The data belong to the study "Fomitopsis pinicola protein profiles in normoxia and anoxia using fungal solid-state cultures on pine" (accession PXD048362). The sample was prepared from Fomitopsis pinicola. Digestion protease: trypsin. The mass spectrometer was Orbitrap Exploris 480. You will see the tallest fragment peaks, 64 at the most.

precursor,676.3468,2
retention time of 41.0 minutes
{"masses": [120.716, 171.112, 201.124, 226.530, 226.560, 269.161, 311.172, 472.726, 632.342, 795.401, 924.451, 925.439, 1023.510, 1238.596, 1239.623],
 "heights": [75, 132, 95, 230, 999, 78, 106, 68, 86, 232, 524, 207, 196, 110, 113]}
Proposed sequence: LGGTVEYNTELR [99%]
Formula: C58H94N16O21
Calculated monoisotopic mass: 1350.6779 Da
Mass error: +0.8 ppm
Explained intensity: 46%
Cleavages seen: 6 of 11
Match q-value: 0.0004
From protein: FAD-binding domain-containing protein (FOMPIDRAFT_1025582, S8F260)
Position in protein: 132-143
Measured neutral mass: 1350.679 Da
Assignments: [(171.112, "b2+"), (201.124, "TV internal"), (311.172, "b4-H2O+"), (632.342, "y5+"), (795.401, "y6+"), (924.451, "y7+"), (1023.510, "y8+"), (1238.596, "y11+")]